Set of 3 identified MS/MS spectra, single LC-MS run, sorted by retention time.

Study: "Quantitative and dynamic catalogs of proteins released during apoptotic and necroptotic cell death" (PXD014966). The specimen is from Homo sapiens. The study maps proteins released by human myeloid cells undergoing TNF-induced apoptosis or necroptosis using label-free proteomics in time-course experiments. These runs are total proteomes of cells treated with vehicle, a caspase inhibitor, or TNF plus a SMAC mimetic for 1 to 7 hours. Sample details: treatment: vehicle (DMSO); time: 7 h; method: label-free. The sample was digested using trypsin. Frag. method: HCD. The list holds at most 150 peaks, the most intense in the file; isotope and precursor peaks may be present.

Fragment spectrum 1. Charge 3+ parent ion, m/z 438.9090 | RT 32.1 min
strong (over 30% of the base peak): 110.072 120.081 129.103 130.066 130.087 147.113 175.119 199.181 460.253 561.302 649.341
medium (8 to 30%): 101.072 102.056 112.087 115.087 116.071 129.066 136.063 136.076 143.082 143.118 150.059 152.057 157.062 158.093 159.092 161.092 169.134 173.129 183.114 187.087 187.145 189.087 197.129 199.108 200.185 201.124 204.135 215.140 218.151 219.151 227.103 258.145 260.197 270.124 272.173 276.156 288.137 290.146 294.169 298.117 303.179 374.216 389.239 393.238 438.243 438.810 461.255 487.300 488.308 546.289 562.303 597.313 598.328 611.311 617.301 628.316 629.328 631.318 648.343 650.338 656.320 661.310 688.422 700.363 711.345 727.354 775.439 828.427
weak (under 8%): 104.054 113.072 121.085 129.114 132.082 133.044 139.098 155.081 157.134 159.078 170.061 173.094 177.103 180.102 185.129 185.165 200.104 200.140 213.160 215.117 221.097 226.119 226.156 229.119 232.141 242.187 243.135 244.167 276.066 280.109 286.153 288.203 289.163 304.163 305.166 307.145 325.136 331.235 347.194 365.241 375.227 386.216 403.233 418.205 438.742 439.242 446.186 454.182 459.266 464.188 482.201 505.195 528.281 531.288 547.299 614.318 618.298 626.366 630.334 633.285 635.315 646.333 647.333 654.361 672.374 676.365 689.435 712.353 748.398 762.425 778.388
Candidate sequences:
#1 ERELTAQIAAGR (0.90)
Share of listed intensity explained: 14%
Bonds covered: 9 of 11
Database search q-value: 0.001
Identified fragments: imm(Q) (101.07); a1 (102.06); imm(R-NH3) (112.09); imm(R) (129.11); y1-NH3 (158.09); y1 (175.12); y2-NH3 (215.12); y2 (232.14); b2 (286.15); y3 (303.18); y4 (374.22); y5 (487.30); b4 (528.28); y6-NH3 (598.33); b5-H2O (611.31); b5 (629.33); b5 13C (630.33); a6 (672.37); b6 (700.36); b7 (828.43)

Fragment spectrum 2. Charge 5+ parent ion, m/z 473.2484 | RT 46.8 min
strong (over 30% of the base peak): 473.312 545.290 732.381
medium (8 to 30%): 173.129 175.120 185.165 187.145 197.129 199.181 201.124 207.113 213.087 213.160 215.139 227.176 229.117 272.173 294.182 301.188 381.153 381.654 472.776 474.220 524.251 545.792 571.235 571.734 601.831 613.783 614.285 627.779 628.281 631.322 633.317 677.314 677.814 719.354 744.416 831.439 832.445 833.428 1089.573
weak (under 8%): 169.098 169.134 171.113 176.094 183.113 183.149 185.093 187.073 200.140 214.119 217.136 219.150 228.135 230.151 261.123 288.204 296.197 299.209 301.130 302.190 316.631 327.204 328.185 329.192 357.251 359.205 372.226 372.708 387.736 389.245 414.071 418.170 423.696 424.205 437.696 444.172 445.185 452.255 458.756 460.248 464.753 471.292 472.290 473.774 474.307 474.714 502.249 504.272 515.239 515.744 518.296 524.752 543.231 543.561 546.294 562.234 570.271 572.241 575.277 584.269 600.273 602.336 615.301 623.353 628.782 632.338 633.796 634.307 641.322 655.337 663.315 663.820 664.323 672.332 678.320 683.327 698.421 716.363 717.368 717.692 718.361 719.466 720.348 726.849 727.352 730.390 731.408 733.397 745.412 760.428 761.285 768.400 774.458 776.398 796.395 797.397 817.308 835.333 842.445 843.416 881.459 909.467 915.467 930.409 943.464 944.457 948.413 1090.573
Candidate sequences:
#1 VLDASGHHETLIGEEQRPVFK (0.99)
Share of listed intensity explained: 17%
Bonds covered: 10 of 20
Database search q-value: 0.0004
Identified fragments: a2 (185.17); y3²⁺ (197.13); b2 (213.16); y2 (294.18); b3 (328.19); y6²⁺ (387.74); y7²⁺ (452.26); y4-H2O (472.29); b10-H2O²⁺ (515.24); b10-H2O²⁺ 13C (515.74); b10²⁺ (524.25); b10²⁺ 13C (524.75); y9²⁺ (545.29); y9²⁺ 13C (545.79); y9²⁺ 13C2 (546.29); y10²⁺ (601.83); y10²⁺ 13C (602.34); y17³⁺ (655.34); y6 (774.46); y14-NH3²⁺ (833.43); y9 (1089.57); y9 13C (1090.57)

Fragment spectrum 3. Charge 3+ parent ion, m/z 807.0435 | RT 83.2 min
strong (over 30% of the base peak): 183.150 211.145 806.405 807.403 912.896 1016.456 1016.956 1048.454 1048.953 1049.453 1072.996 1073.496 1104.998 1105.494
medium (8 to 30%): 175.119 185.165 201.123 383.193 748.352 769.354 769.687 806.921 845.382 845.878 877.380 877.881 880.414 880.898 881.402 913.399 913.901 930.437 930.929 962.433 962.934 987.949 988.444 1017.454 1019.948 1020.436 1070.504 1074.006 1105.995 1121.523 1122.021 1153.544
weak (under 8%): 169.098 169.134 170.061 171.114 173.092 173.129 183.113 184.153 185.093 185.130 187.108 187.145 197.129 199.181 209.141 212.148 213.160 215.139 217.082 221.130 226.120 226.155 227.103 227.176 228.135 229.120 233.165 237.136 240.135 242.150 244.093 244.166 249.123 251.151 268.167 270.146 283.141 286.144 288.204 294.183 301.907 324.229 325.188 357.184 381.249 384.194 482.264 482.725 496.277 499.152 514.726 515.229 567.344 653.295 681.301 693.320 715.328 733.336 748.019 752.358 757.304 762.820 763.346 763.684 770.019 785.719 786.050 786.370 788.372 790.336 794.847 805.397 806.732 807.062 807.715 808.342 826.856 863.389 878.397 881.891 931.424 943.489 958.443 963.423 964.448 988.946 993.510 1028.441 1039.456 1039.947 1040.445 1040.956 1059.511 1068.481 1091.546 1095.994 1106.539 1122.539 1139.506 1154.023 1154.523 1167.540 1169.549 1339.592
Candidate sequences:
#1 LPIGDVATQYFADRDM[+15.9949]FC[+57.0215]AGR (0.99)
Share of listed intensity explained: 69%
Bonds covered: 13 of 20
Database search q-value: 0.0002
Identified fragments: internal-IG (171.11); internal-AT (173.09); y1 (175.12); a2 (183.15); a2 13C (184.15); b2 (211.15); b2 13C (212.15); internal-PIG (268.17); b3 (324.23); b4 (381.25); internal-PIGD (383.19); internal-PIGD 13C (384.19); internal-PIGDV (482.26); y8-CH4SO²⁺ (482.73); b5 (496.28); y8²⁺ (514.73); y8²⁺ 13C (515.23); y11²⁺ (681.30); y6-CH4SO (693.32); y6 (757.30); y12²⁺ (762.82); y20³⁺ (769.35); y20³⁺ 13C (769.69); y20³⁺ 13C2 (770.02); y7-CH4SO (808.34); y13²⁺ (826.86); y14-CH4SO²⁺ (845.38); y14-CH4SO²⁺ 13C (845.88); y14²⁺ (877.38); y14²⁺ 13C (877.88); y15-CH4SO²⁺ (880.90); y15-CH4SO²⁺ 13C (881.40); y15²⁺ (912.90); y15²⁺ 13C (913.40); y15²⁺ 13C2 (913.90); y16-CH4SO²⁺ (930.44); y16²⁺ (962.43); y16²⁺ 13C (962.93); y8-CH4SO (964.45); y17-CH4SO²⁺ (987.95); y17-CH4SO²⁺ 13C (988.44); y17-CH4SO²⁺ 13C2 (988.95); y18-CH4SO²⁺ (1016.46); y18-CH4SO²⁺ 13C (1016.96); y18-CH4SO²⁺ 13C2 (1017.45); y17²⁺ (1019.95); y8 (1028.44); y18-H2O²⁺ (1039.46); y18²⁺ (1048.45); y18²⁺ 13C (1048.95); y18²⁺ 13C2 (1049.45); y19-CH4SO²⁺ (1073.00); y19-CH4SO²⁺ 13C (1073.50); y19-CH4SO²⁺ 13C2 (1074.01); y19-H2O²⁺ (1095.99); y19²⁺ (1105.00); y19²⁺ 13C (1105.49); y19²⁺ 13C2 (1106.00)